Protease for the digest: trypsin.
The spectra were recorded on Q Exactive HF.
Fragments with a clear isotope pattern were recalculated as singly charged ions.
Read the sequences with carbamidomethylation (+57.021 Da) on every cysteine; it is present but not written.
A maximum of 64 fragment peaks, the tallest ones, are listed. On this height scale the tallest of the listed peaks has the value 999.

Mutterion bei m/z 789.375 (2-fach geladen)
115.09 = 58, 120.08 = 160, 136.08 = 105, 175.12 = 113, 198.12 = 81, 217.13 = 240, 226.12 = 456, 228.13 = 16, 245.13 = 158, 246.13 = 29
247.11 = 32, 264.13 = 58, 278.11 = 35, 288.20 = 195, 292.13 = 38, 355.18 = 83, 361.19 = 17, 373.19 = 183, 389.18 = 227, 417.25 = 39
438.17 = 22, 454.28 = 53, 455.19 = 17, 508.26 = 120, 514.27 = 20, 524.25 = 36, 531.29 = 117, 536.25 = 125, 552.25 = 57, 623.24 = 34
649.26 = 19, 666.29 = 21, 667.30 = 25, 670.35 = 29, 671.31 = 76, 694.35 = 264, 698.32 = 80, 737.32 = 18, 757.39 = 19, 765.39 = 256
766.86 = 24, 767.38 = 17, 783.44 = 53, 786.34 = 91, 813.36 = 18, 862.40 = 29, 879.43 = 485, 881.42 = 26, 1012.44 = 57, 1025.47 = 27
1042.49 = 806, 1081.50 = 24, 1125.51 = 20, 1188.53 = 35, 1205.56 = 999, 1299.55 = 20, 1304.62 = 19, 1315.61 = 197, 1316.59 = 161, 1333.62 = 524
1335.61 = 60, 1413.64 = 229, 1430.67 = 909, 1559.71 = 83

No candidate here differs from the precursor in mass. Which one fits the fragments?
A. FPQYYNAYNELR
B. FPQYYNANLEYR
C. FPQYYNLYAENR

Answer: A, FPQYYNAYNELR. The matched b and y ions number 15 for A, 13 for B and 12 for C.

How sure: 0.99
Matched peaks: 175.12 y1 | 288.20 y2 | 417.25 y3 | 531.29 y4 | 694.35 y5 | 765.39 y6 | 879.43 y7 | 1042.49 y8 | 1205.56 y9 | 1333.62 y10 | 1430.67 y11 | 245.13 b2 | 373.19 b3 | 536.25 b4 | 813.36 b6 | 862.40 y7-17 | 1025.47 y8-17 | 1188.53 y9-17 | 1315.61 y10-18 | 1316.59 y10-17 | 1413.64 y11-17 | 355.18 b3-18 | 217.13 a2 | 508.26 a4 | 198.12 internal-PQ-28 | 226.12 internal-PQ | 264.13 internal-QY-28 | 278.11 internal-YN | 292.13 internal-QY | 389.18 internal-PQY | 455.19 internal-QYY | 552.25 internal-PQYY | 666.29 internal-PQYYN | 737.32 internal-PQYYNA | 120.08 imm. F | 136.08 imm. Y